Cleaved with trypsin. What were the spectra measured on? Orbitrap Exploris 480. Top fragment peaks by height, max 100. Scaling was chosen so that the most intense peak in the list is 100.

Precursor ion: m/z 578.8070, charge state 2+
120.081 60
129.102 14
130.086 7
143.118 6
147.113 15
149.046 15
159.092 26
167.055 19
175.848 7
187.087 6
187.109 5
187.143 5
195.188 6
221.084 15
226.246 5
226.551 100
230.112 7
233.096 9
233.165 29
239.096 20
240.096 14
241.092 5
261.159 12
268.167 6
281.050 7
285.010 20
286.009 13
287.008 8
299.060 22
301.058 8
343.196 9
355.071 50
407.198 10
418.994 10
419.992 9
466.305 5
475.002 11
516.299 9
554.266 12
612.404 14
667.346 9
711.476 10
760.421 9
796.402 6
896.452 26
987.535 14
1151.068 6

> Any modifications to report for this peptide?
None to report.

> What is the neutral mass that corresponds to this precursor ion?
Neutral mass = 2 × (m/z − 1.00728) = 1155.599 Da.

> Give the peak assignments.
147.11 [y1 +K]; 407.20 [y3 +ME]; 554.27 [y4 +F]; 667.35 [y5 +L]; 896.45 [y7 +TQ]; 261.16 [b2 +LF]; 129.10 [y1-18]; 130.09 [y1-17]; 233.17 [a2]; 343.20 [TQL internal]; 120.08 [immonium F]

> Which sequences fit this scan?
LFTQLFMEK
Estimated confidence: 99%